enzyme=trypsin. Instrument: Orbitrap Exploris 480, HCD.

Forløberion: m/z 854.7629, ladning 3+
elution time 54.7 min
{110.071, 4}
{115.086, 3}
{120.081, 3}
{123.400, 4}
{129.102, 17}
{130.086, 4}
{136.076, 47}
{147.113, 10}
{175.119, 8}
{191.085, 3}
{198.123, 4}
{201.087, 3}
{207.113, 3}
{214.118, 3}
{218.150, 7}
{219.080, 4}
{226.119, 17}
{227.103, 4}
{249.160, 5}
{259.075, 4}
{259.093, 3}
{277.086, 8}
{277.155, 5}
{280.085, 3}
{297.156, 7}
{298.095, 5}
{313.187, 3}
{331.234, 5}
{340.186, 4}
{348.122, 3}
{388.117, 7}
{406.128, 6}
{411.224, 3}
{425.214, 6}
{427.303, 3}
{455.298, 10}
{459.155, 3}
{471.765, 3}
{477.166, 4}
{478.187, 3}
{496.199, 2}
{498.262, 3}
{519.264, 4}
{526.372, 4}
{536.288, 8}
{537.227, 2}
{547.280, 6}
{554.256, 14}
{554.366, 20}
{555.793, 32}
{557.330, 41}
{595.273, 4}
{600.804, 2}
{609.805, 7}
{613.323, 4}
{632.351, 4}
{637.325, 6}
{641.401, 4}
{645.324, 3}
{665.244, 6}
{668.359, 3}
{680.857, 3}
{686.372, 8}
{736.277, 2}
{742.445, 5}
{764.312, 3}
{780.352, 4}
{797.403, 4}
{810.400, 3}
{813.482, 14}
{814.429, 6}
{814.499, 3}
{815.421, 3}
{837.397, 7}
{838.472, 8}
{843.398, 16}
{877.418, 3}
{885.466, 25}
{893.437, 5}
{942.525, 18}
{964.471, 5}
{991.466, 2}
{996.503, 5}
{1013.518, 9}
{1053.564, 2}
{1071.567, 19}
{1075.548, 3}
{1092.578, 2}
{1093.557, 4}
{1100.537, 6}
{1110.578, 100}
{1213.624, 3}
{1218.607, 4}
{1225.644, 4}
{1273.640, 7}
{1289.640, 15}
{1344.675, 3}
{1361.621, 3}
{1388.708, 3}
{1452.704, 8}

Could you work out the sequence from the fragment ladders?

The precursor has m/z 854.7629 and charge 3+, which gives a neutral mass of 2561.267 Da.

Here is the y series, read from the C-terminus and starting from water plus a proton (19.018):
y1 147.113: +128.095 = K
y2 218.150: +71.037 = A
y3 331.234: +113.084 = L/I
y5 557.330: +226.096 = a gap that could be E + P
y6 686.372: +129.042 = E
y7 814.429: +128.057 = Q
y8 885.466: +71.037 = A
y9 1013.518: +128.052 = Q
y10 1110.578: +97.060 = P
y11 1273.640: +163.062 = Y
y12 1344.675: +71.035 = A
Final y -> MH+: 1217.60 = an unassigned stretch

b series, reading in from the N-terminus, initial value a proton (1.007):
b 455.298: +454.291 = an unassigned stretch
b 554.366: +99.068 = V
b 641.401: +87.035 = S
b 742.445: +101.044 = T
b 813.482: +71.037 = A
b 942.525: +129.043 = E
b 1071.567: +129.042 = E
b 1218.607: +147.040 = M(+15.99)
b 1289.640: +71.033 = A
b 1452.704: +163.064 = Y

Reading, N- to C-terminus: [454.291]VSTAEEM[Oxidation]AYPQAQE[226.096]LAK (unresolved stretches are given as masses). Any L could be I.

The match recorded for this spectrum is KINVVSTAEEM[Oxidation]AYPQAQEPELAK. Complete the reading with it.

454.291: KINV, 454.290 by calculation
226.096: PE, 226.095 by calculation
Whole peptide: calculated 2561.268 Da, measured 2561.267.

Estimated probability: 99%
Fragment ions:
ion	m/z
y1	147.11
y2	218.15
y3	331.23
y5	557.33
y6	686.37
y7	814.43
y8	885.47
y9	1013.52
y10	1110.58
y10++	555.79
y11	1273.64
y11++	637.33
y12	1344.68
b4	455.30
b5	554.37
b6	641.40
b7	742.45
b8	813.48
b9	942.53
b9++	471.77
b10	1071.57
b10++	536.29
b11	1218.61
b11++	609.81
b12	1289.64
b12++	645.32
b13	1452.70
y1-H2O	129.10
y1-NH3	130.09
y6-H2O	668.36
y7-NH3	797.40
y9-NH3	996.50
y9-H2O++	498.26
y10-H2O	1092.58
y10-NH3	1093.56
y10-NH3++	547.28
b10-H2O	1053.56
b11-H2O++	600.80
b12-CH4SO	1225.64
b13-CH4SO	1388.71
a4	427.30
a5	526.37
int. M[Oxidation]A-CO	191.09
int. PQ-CO	198.12
int. AE	201.09
int. NV	214.12
int. M[Oxidation]A	219.08
int. PQ	226.12
int. EP	227.10
int. EM[Oxidation]-H2O	259.08
int. EE	259.09
int. EM[Oxidation]	277.09
int. PQA	297.16
int. NVV	313.19
int. PEL	340.19
int. EM[Oxidation]A	348.12
int. EEM[Oxidation]-H2O	388.12
int. EEM[Oxidation]	406.13
int. PELA	411.22
int. PQAQ	425.21
int. AEEM[Oxidation]	477.17
int. PQAQE	554.26
immonium Y	136.08